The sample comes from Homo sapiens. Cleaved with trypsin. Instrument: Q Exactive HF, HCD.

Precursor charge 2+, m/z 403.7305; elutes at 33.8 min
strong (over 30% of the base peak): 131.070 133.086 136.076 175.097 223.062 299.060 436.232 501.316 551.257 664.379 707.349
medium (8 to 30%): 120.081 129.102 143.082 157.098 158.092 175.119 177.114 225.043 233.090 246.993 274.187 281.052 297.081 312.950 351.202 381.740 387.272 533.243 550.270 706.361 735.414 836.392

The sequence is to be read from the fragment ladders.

The 2+ precursor at m/z 403.7305 corresponds to a neutral mass of 805.446 Da.

From the C-terminus, the y series, with water plus one proton (19.018) as its origin:
y1 175.119: +156.101 = R
y2 274.187: +99.068 = V
y3 387.272: +113.085 = L/I
y4 501.316: +114.044 = N
y5 664.379: +163.063 = Y
y6 735.414: +71.035 = A
Subtract the last y ion from the whole peptide (MH+): 71.04 = A

With a calculated mass of 805.445 Da, AAYNLVR is the matched peptide. Note that the steps do not separate L from I.

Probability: 99%
Fragment assignments:
136.08 imm. Y
143.08 b2+
158.09 y1-NH3+
175.12 y1+
274.19 y2+
387.27 y3+
501.32 y4+
664.38 y5+
735.41 y6+